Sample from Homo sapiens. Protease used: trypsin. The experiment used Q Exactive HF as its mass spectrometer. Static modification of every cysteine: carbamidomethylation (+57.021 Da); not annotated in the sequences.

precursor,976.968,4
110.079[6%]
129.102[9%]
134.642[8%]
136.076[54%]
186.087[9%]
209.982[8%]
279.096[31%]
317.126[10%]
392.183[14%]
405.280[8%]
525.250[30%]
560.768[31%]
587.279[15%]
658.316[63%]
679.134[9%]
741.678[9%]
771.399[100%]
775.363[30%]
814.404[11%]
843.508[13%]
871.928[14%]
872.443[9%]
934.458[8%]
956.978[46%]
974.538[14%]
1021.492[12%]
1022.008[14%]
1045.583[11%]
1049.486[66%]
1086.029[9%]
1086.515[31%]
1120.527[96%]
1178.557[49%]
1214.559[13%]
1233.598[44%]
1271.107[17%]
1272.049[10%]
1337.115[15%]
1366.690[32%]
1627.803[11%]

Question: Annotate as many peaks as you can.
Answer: 843.508 (y7), 974.538 (y8), 1045.583 (y9), 1366.690 (y12), 1627.803 (y14), 814.404 (y14(2+)), 871.928 (y15(2+)), 956.978 (y17(2+)), 1021.492 (y18(2+)), 1086.029 (y19(2+)), 1178.557 (y21(2+)), 1271.107 (y23(2+)), 587.279 (b5), 658.316 (b6), 771.399 (b7), 934.458 (b8), 1049.486 (b9), 525.250 (b9(2+)), 1120.527 (b10), 560.768 (b10(2+)), 1233.598 (b11), 775.363 (b14(2+)), 129.102 (y1-H2O), 186.087 (int NA), 279.096 (int YD), 317.126 (int MNA), 392.183 (int LYD), 136.076 (imm. Y)

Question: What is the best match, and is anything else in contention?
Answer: REDSVALYDAIMNAGQEEGIDNFGTYAMNALRLEK
Reliability: near certain